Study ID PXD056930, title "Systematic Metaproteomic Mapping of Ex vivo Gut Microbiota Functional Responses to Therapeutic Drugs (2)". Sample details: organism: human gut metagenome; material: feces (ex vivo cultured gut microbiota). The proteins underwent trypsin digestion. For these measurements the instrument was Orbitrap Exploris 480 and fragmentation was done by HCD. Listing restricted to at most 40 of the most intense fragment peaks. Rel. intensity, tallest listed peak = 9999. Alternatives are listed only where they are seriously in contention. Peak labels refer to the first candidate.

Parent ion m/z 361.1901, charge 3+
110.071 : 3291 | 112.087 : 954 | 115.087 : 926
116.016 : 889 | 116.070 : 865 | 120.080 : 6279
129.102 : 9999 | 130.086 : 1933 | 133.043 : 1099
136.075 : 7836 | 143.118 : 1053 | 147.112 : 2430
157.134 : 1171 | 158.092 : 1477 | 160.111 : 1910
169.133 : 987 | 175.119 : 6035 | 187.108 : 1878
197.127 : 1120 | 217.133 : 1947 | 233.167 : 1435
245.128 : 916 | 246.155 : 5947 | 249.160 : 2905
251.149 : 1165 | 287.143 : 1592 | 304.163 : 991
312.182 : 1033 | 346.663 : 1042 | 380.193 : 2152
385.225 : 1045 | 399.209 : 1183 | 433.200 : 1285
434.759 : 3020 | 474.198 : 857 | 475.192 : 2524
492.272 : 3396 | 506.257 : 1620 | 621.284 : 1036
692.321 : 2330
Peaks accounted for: 136.08 is imm Y; 175.12 is y1; 110.07 is imm H; 249.16 is a2; 692.32 is y6; 506.26 is y4; 158.09 is y1-NH3; 346.66 is y6++; 621.28 is y5; 112.09 is imm R-NH3
ID: LYIADGHHR [99%]
Monoisotopic mass: 1080.5465 Da
Mass error: +1.8 ppm
Specificity: one end was not made by the enzyme